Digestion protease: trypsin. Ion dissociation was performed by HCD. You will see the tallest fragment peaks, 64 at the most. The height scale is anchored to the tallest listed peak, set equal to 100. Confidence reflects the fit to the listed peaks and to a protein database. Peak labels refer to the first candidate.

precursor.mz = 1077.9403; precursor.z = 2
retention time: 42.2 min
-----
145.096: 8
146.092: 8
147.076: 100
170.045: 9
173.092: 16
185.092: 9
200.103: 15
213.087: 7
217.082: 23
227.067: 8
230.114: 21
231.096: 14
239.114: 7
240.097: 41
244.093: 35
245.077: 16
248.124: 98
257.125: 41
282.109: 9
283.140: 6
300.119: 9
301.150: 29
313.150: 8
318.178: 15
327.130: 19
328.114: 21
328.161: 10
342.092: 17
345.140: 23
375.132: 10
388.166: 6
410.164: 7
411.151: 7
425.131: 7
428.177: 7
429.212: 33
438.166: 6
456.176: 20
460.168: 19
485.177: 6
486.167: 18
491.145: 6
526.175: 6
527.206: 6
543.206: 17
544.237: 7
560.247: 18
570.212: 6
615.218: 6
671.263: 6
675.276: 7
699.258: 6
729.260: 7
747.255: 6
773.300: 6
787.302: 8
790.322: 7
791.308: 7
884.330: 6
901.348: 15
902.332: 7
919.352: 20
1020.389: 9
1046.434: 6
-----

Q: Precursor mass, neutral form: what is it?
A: The value is 2153.866 Da, the product of (m/z − 1.00728) and 2.

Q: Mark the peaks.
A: 147.076: y1+, 248.124: y2+, 257.125: int. QQ, 244.093: int. DQ, 429.212: b4+, 301.150: b3+, 345.140: int. QTD, 217.082: int. DT, 230.114: y2-H2O+, 919.352: b8+, 460.168: int. TDQD, 327.130: int. QTD-H2O, 560.247: b5+, 245.077: int. DE, 173.092: b2+, 200.103: int. AQ, 231.096: y2-NH3+, 375.132: int. QMD, 328.161: int. AQQ, 1020.389: b9+, 145.096: a2+, 227.067: int. DE-H2O, 790.322: y7-H2O+, 675.276: b6+, 791.308: y7-NH3+, 283.140: b3-H2O+, 491.145: int. MDED, 388.166: int. QQM, 1046.434: y9-H2O+

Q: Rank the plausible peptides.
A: TAQQMDEDTAQQTDQDTTQ
Confidence in the match: 99%

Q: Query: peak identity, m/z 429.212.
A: The signal at m/z 429.212 corresponds to b4+, namely the first 4 residues (TAQQ), charge 1+.

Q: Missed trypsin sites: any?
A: None.